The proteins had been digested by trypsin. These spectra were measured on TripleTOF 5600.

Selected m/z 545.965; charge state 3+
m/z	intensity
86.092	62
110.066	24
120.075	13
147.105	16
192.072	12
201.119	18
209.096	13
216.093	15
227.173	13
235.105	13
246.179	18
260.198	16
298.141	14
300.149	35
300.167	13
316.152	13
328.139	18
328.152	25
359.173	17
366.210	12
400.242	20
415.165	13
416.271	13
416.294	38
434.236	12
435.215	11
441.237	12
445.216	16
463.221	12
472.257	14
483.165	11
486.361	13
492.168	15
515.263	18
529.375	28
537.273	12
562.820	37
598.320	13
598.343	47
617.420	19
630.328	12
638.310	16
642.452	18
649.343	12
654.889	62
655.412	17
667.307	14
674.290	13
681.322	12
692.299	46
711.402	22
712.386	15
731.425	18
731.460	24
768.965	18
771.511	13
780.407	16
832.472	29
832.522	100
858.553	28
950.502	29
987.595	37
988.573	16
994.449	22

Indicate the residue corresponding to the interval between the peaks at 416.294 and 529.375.
Peak-to-peak difference 113.081; matches leucine or isoleucine (L/I), residue mass 113.084.

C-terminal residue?
K (lysine).

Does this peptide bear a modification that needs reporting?
Yes, list acetylation on the N-terminus.

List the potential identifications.
(ac)-GDILAHESELLGLVK [0.90]

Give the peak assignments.
246.179: y2 +VK | 416.294: y4 +GL | 529.375: y5 +L | 642.452: y6 +L | 771.511: y7 +E | 987.595: y9 +ES | 562.820: y10²⁺ +H | 598.343: y11²⁺ +A | 654.889: y12²⁺ +L | 328.152: b3 +(ac)-GDI | 441.237: b4 +L | 649.343: b6 +AH | 994.449: b9 +ESE | 630.328: b12-H2O²⁺ | 300.149: a3

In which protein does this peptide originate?
LisH domain-containing protein ARMC9 (ARMC9, Q7Z3E5), residues 2 to 16.

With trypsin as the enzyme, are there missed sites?
There are none.

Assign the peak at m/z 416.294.
The peak at m/z 416.294 comes from y4, that is, the last 4 residues (GLVK), charge 1+.